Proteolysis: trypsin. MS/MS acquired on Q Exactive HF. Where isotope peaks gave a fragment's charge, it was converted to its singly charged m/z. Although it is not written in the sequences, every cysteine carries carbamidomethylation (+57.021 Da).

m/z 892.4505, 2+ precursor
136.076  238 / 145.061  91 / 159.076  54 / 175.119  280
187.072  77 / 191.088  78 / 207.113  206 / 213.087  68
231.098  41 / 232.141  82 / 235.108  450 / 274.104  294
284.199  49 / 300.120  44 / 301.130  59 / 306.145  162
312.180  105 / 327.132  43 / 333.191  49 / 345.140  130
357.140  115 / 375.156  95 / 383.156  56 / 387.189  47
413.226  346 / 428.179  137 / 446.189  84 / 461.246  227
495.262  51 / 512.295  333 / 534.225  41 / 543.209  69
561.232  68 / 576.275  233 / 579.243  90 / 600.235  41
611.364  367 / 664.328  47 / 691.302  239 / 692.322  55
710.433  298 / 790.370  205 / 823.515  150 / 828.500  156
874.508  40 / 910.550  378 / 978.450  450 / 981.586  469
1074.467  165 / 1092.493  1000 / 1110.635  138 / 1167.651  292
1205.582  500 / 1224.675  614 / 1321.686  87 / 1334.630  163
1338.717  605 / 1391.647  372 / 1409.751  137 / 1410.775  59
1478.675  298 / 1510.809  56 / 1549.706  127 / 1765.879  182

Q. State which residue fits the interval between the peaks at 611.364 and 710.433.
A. Observed 99.069, residue mass 99.068, matched to valine (V).

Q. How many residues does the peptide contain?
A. Number of residues: 18.

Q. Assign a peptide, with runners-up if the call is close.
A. SGETANGGEASLVVVTHR (prob. 0.99)

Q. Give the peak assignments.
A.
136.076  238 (?) / 145.061  91 (b2) / 159.076  54 (AS internal) / 175.119  280 (y1)
187.072  77 (GE internal) / 191.088  78 (?) / 207.113  206 (?) / 213.087  68 (ET-H2O internal)
231.098  41 (ET internal) / 232.141  82 (?) / 235.108  450 (?) / 274.104  294 (b3)
284.199  49 (?) / 300.120  44 (?) / 301.130  59 (?) / 306.145  162 (?)
312.180  105 (y2) / 327.132  43 (?) / 333.191  49 (?) / 345.140  130 (GEAS internal)
357.140  115 (b4-H2O) / 375.156  95 (b4) / 383.156  56 (?) / 387.189  47 (?)
413.226  346 (y3) / 428.179  137 (b5-H2O) / 446.189  84 (b5) / 461.246  227 (?)
495.262  51 (?) / 512.295  333 (y4) / 534.225  41 (?) / 543.209  69 (b6-NH3)
561.232  68 (?) / 576.275  233 (?) / 579.243  90 (?) / 600.235  41 (?)
611.364  367 (y5) / 664.328  47 (?) / 691.302  239 (?) / 692.322  55 (?)
710.433  298 (y6) / 790.370  205 (?) / 823.515  150 (y7) / 828.500  156 (?)
874.508  40 (?) / 910.550  378 (y8) / 978.450  450 (?) / 981.586  469 (y9)
1074.467  165 (b12) / 1092.493  1000 (?) / 1110.635  138 (y10) / 1167.651  292 (y11)
1205.582  500 (?) / 1224.675  614 (y12) / 1321.686  87 (y13-NH3) / 1334.630  163 (?)
1338.717  605 (y13) / 1391.647  372 (?) / 1409.751  137 (y14) / 1410.775  59 (?)
1478.675  298 (?) / 1510.809  56 (y15) / 1549.706  127 (?) / 1765.879  182 (?)

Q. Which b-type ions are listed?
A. b2, b3, b4, b5 and b12.

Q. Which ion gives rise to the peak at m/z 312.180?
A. The m/z 312.180 peak is y2, meaning the last 2 residues (HR), charge 1+.

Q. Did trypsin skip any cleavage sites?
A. Missed cleavages: none.